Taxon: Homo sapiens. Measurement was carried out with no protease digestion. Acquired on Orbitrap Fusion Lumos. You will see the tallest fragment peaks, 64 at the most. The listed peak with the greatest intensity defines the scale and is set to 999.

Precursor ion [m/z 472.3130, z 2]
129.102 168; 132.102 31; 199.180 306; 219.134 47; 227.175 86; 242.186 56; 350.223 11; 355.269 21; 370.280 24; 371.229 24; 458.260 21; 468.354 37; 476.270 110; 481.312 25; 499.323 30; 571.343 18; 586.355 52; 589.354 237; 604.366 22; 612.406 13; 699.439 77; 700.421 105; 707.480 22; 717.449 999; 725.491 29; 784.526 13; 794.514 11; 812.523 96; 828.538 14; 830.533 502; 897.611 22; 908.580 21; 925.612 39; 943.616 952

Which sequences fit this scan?
LLKIKESL, probability 0.99

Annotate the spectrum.
ion	m/z
y1	132.10
a2	199.18
y2	219.13
b2	227.18
int(LK)	242.19
y6-18(2+)	350.22
b3	355.27
int(KIK)	370.28
int(IKE)	371.23
y4-18	458.26
b4	468.35
y4	476.27
int(KIKE)	499.32
y5-18	571.34
y5	589.35
y6-18	699.44
y6-17	700.42
b6-18	707.48
y6	717.45
b6	725.49
a7	784.53
b7-18	794.51
b7	812.52
y7	830.53
p	943.62

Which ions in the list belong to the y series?
y1, y2, y4, y5, y6 and y7.

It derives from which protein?
Tumor protein 63 (TP63, Q9H3D4), residues 414 to 421.